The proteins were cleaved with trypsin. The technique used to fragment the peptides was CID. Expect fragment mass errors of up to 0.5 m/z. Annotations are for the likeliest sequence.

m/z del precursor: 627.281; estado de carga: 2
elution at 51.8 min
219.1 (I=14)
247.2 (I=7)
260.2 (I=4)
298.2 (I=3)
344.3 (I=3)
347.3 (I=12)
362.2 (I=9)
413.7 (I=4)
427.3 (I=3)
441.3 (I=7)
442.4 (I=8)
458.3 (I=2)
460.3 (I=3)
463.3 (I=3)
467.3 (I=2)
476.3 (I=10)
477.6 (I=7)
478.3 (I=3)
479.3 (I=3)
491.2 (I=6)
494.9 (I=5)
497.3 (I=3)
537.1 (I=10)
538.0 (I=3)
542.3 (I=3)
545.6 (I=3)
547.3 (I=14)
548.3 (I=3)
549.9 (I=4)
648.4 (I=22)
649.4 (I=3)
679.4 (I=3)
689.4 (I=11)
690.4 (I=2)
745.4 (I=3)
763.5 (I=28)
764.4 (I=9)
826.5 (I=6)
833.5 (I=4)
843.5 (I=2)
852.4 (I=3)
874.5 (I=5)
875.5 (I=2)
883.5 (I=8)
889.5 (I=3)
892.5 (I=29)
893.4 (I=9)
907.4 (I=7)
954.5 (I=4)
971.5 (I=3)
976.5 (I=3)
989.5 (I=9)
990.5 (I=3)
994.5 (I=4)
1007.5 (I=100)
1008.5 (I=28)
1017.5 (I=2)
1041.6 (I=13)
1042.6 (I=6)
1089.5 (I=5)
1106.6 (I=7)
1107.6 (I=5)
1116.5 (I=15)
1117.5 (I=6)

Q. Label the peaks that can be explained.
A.
* 219.1 = a2+
* 247.2 = b2+
* 260.2 = y2+
* 347.3 = y3+
* 362.2 = b3+
* 458.3 = y4-H2O+
* 463.3 = a4+
* 476.3 = y4+
* 491.2 = b4+
* 547.3 = y5+
* 548.3 = y5+ isotope
* 648.4 = y6+
* 649.4 = y6+ isotope
* 689.4 = b6-H2O+
* 690.4 = b6-H2O+ isotope
* 745.4 = y7-H2O+
* 763.5 = y7+
* 764.4 = y7+ isotope
* 874.5 = y8-H2O+
* 875.5 = y8-H2O+ isotope
* 892.5 = y8+
* 893.4 = y8+ isotope
* 907.4 = b8+
* 989.5 = y9-H2O+
* 994.5 = b9+
* 1007.5 = y9+
* 1008.5 = y9+ isotope
* 1106.6 = y10+

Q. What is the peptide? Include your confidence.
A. M[Oxidation]VDEDTAESIK
How sure: 0.99

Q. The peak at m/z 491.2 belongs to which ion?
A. At m/z 491.2: b4+, corresponding to the first 4 residues (MVDE), charge 1+.

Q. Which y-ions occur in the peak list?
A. y2, y3, y4, y5, y6, y7, y8, y9 and y10.

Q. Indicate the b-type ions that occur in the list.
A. b2, b3, b4, b8 and b9.